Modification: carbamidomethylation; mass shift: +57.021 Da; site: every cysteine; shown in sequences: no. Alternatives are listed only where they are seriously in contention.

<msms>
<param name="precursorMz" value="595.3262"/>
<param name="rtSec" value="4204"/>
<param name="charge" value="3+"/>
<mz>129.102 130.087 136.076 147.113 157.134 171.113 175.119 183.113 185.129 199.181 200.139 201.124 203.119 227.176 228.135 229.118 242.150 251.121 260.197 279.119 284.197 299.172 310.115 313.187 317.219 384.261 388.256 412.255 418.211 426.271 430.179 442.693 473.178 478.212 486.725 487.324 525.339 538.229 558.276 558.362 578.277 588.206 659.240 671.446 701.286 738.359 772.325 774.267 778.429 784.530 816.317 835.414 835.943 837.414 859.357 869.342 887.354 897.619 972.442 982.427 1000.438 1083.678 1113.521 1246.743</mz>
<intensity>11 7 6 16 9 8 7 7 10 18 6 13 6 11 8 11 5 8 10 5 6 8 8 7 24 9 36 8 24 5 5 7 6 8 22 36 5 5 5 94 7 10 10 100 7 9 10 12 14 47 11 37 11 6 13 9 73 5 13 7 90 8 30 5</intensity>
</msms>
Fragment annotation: y1+ +K = 147.113; y2+ +L = 260.197; y3+ +G = 317.219; y4+ +A = 388.256; y5+ +V = 487.324; y6+ +A = 558.362; y7+ +L = 671.446; y8+ +I = 784.530; y9+ +I = 897.619; y11+ +DA = 1083.678; y12+ +Y = 1246.743; y15++ +N[+0.9840]GH = 778.429; y16++ +D = 835.943; b2+ +LD = 229.118; b5+ +N[+0.9840]GH = 538.229; b6+ +Y = 701.286; b7+ +D = 816.317; b8+ +A = 887.354; b9+ +I = 1000.438; b10+ +I = 1113.521; y1-H2O+ = 129.102; y1-NH3+ = 130.087; b8-H2O+ = 869.342; b9-H2O+ = 982.427; a2+ = 201.124; a8+ = 859.357; a9+ = 972.442; int AI-CO = 157.134; int AV = 171.113; int AI = 185.129; int II-CO = 199.181; int II = 227.176; int VAG = 228.135; int AVA = 242.150; int LAV = 284.197; int AVAG = 299.172; int N[+0.9840]GH = 310.115; int N[+0.9840]GHY = 473.178; imm Y = 136.076
Best hit: LDN[+0.9840]GHYDAIILAVAGLK [fairly high]
PTMs: deamidation on N3 | Calculated monoisotopic mass: 1782.9516 Da | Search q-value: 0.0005 | Taxon: Photorhabdus laumondii | Measured neutral mass: 1782.957 Da | Order not shown by the fragments: N3-H5

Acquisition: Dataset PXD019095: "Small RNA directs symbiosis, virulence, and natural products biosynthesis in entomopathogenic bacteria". The sample was prepared from Photorhabdus laumondii. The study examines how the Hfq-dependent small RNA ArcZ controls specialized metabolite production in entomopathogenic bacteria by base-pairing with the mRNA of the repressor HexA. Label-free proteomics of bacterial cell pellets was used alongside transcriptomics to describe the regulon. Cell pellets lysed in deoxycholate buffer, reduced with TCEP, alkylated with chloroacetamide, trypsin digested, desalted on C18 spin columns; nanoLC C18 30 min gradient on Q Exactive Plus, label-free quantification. Enzyme used for proteolysis: trypsin.